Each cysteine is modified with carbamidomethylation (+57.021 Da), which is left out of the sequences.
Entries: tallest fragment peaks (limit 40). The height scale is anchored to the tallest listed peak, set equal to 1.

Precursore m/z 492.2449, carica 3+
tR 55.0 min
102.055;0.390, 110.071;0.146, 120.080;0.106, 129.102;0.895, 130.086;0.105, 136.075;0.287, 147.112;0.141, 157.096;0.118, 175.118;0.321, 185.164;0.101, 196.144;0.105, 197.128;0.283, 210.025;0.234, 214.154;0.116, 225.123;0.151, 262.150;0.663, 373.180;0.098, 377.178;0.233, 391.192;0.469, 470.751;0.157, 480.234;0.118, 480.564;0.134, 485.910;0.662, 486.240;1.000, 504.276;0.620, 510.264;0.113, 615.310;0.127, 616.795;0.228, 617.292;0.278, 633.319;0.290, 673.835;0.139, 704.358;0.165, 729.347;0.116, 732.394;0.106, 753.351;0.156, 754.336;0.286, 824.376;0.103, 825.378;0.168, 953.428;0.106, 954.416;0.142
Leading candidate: QLEREN[Deamidated]AELESR
Confidence: 80%
Alternative assignments: Q[Deamidated]LERENAELESR, probability 10%
Taxon: Homo sapiens; Observed mass: 1473.713 Da
Fragment ions under the best match:
102.055;0.390 E immonium, 110.071;0.146 ?, 120.080;0.106 ?, 129.102;0.895 ?, 130.086;0.105 ?, 136.075;0.287 ?, 147.112;0.141 ?, 157.096;0.118 ?, 175.118;0.321 y1, 185.164;0.101 ?, 196.144;0.105 ?, 197.128;0.283 ?, 210.025;0.234 ?, 214.154;0.116 a2, 225.123;0.151 b2-NH3, 262.150;0.663 y2, 373.180;0.098 y3-H2O, 377.178;0.233 b6-H2O 2+, 391.192;0.469 y3, 470.751;0.157 ?, 480.234;0.118 ?, 480.564;0.134 ?, 485.910;0.662 ?, 486.240;1.000 precursor-H2O 3+, 504.276;0.620 y4, 510.264;0.113 b4-NH3, 615.310;0.127 y5-H2O, 616.795;0.228 ?, 617.292;0.278 y10 2+, 633.319;0.290 y5, 673.835;0.139 y11 2+, 704.358;0.165 y6, 729.347;0.116 ?, 732.394;0.106 ?, 753.351;0.156 b6-H2O, 754.336;0.286 b6-NH3, 824.376;0.103 ?, 825.378;0.168 b7-NH3, 953.428;0.106 b8-H2O, 954.416;0.142 b8-NH3

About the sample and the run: Organisms in this study: Homo sapiens and Mus musculus. The peptides come from proteins digested with trypsin. The instrument was Q Exactive.